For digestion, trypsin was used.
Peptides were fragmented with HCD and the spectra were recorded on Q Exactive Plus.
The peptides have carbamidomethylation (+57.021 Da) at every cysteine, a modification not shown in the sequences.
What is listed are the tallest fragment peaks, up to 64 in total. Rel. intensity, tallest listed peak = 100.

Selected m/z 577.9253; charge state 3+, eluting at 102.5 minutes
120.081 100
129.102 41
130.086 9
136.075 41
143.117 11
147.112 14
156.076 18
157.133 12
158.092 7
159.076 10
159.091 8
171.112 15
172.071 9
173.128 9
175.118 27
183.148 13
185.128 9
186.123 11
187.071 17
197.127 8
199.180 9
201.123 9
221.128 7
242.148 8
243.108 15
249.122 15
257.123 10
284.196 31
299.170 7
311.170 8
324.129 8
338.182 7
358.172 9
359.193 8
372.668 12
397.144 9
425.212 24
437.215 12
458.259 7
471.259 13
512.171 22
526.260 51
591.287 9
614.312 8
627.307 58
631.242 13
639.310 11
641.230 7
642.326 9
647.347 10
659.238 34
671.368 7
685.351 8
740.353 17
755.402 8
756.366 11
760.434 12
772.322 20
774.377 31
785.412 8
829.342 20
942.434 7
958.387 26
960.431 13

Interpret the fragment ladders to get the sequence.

For precursor m/z 577.9253 and charge 3+: neutral mass 1730.754 Da.

y series, C-terminal residue first, counted from water plus a proton (19.018):
y1 175.118: +156.100 = R
y2 338.182: +163.064 = Y
y3 425.212: +87.030 = S
y4 526.260: +101.048 = T
y5 627.307: +101.047 = T
y6 774.377: +147.070 = F
y8 960.431: +186.054 = a gap, perhaps A + D, or E + G
Subtracting the last y ion from MH+: 771.33 = an open gap

b series, N-terminal end first, starting from the mass of a proton (1.007):
b 397.144: +396.137 = an open gap
b 512.171: +115.027 = D
b 659.238: +147.067 = F
b 772.322: +113.084 = L/I
b 829.342: +57.020 = G
b 958.387: +129.045 = E

That gives (396.137 Da)DFLGEFTTSYR; these steps do not settle the rest. Each L may be isoleucine.

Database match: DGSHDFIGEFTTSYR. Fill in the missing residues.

The gap of 396.137 is DGSH, calculated 396.139.
Peptide mass: 1730.754 Da (calculated).

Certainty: 99%
Ions assigned: 175.12 y1+, 338.18 y2+, 425.21 y3+, 526.26 y4+, 627.31 y5+, 774.38 y6+, 960.43 y8+, 397.14 b4+, 512.17 b5+, 659.24 b6+, 772.32 b7+, 829.34 b8+, 958.39 b9+, 158.09 y1-NH3+, 756.37 y6-H2O+, 942.43 y8-H2O+, 641.23 b6-H2O+, 631.24 a6+, 143.12 int. IG-CO, 159.08 int. GE-CO, 171.11 int. IG, 187.07 int. GE, 221.13 int. FT-CO, 249.12 int. FT, 120.08 immonium F, 136.08 immonium Y